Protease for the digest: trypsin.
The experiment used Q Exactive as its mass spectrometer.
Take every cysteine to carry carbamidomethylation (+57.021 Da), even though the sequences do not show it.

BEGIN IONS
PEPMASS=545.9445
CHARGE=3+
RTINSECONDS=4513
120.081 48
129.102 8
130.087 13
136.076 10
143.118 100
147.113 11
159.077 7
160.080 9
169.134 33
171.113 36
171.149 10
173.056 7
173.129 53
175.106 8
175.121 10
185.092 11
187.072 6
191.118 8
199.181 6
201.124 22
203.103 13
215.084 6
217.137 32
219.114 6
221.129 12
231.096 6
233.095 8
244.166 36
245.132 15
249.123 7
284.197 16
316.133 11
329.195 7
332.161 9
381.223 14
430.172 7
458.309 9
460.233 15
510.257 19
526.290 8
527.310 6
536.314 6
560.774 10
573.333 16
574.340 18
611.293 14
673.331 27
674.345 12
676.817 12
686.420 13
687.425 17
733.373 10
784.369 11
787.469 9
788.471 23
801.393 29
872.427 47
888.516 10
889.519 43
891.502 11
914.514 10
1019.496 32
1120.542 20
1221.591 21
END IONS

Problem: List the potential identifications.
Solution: GLLMTTFAQYEHPK
Match confidence: 0.99

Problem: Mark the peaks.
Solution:
120.08: imm F
129.10: y1-H2O
130.09: y1-NH3
136.08: imm Y
143.12: a2
147.11: y1
171.11: b2
185.09: int TT-H2O
191.12: y3(2+)
203.10: int TT
215.08: int MT-H2O
217.14: int LM-CO
219.11: int FA
221.13: int TF-CO
233.10: int MT
244.17: y2
245.13: int LM
249.12: int TF
284.20: b3
381.22: y3
430.17: int YEH
560.77: y9(2+)
611.29: y10(2+)
673.33: y5
676.82: y11(2+)
784.37: y6-NH3
801.39: y6
872.43: y7
1019.50: y8
1120.54: y9
1221.59: y10

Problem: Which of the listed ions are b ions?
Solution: b2 and b3.

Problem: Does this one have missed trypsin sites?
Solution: Count: 0.

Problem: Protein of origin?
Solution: Outer membrane protein assembly factor BamD (bamD, A0ABX6EM95, Methylocystis rosea), residues 95 to 108.